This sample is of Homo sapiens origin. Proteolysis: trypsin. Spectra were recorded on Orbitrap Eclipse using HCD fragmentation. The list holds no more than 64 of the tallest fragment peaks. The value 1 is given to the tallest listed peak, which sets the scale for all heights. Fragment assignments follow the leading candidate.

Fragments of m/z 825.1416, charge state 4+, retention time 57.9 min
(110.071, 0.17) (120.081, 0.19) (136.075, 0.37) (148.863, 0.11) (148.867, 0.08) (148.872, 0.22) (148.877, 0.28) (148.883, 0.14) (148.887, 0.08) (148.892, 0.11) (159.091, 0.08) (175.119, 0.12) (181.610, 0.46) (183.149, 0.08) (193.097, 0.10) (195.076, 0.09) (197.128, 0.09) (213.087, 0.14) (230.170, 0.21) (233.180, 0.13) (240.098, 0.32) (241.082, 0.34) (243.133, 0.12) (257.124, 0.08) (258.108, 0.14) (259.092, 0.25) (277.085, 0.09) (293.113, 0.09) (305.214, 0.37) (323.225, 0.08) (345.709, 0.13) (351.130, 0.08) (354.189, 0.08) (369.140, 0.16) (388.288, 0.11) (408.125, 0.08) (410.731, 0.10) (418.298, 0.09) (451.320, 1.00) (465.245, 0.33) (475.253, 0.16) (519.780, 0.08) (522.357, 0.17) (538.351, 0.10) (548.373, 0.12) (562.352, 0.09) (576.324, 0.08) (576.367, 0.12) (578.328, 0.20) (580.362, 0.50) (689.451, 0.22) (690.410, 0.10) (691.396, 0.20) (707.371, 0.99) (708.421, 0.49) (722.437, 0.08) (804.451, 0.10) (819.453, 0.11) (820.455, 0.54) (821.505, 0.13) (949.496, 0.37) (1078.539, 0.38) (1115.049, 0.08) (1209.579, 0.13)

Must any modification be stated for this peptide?
Yes, the peptide is modified: a TMTpro tag on the N-terminus, carbamidomethylation on C1, oxidation on M8 and a TMTpro tag on K21.

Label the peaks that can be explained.
mz,ion
451.320,y1 +K[+304.2071]
580.362,y2 +E
708.421,y3 +Q
821.505,y4 +I
465.245,b1 +[+304.2071]-C[+57.0215]
578.328,b2 +L
707.371,b3 +E
820.455,b4 +L
949.496,b5 +E
1078.539,b6 +E
1209.579,b7 +M
562.352,y2-H2O
690.410,y3-H2O
691.396,y3-NH3
345.709,y3-H2O^2+
240.098,int. EQ-H2O
241.082,int. EE-H2O
243.133,int. LE
257.124,int. QQ
258.108,int. EQ
259.092,int. EE
277.085,int. M[+15.9949]E
293.113,int. YE
408.125,int. EMM[+15.9949]
136.075,imm Y
305.214,whole tag

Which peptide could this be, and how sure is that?
[+304.2071]-C[+57.0215]LELEEMM[+15.9949]EEQGYEEQQIQEK[+304.2071], very likely

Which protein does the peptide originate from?
Serine/arginine repetitive matrix protein 2 (SRRM2, Q9UQ35), residues 70 to 90.

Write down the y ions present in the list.
y1, y2, y3 and y4.

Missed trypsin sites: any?
Zero missed sites.

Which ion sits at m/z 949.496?
That peak, m/z 949.496, is b5: the first 5 residues (CLELE), charge 1+.